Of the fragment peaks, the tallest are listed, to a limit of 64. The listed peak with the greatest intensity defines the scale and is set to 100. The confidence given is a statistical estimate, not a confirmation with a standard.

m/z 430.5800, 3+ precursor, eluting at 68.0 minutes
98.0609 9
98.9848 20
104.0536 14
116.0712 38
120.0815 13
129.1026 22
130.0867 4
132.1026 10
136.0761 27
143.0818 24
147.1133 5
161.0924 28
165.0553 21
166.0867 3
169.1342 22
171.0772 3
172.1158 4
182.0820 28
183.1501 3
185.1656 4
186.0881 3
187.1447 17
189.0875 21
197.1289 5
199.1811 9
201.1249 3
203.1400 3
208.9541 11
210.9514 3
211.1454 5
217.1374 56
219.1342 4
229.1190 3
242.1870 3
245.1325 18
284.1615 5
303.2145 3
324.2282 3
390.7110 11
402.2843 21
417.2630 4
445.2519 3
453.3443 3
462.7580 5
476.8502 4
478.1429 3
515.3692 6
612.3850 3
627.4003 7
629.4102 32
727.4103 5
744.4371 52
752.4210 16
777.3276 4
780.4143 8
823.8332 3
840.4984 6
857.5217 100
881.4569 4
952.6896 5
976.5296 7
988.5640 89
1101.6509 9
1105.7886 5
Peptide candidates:
* STIMLDNIVRK [99%]
Formula: C55H100N16O17S
Bond coverage: 9 of 10
Protein: Transcription intermediary factor 1-alpha (TRIM24, O15164)
Position in protein: 631-641
Protein's organism: Homo sapiens
Ion assignments:
* 857.5217 = y7
* 988.5640 = y8
* 217.1374 = internal IM-CO
* 744.4371 = y6
* 629.4102 = y5
* 161.0924 = a2
* 129.1026 = y1-H2O
* 189.0875 = b2
* 402.2843 = y3
* 245.1325 = internal IM
* 104.0536 = imm(M)
* 1101.6509 = y9
* 840.4984 = y7-NH3
* 515.3692 = y4
* 284.1615 = b3-H2O
* 727.4103 = y6-NH3
* 147.1133 = y1
* 130.0867 = y1-NH3
* 612.3850 = y5-NH3
* 201.1249 = internal LD-CO
* 171.0772 = b2-H2O
* 303.2145 = y2
* 229.1190 = internal LD

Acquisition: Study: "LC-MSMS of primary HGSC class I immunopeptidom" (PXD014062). The sample was obtained from Homo sapiens. Conditions of this sample: material: ovarian tumor tissue; clinical group: high-grade serous ovarian carcinoma; extract: MHC class I immunoprecipitated peptides (W6/32). Which protease was used? None; the peptides were measured undigested. MS used: Q Exactive HF.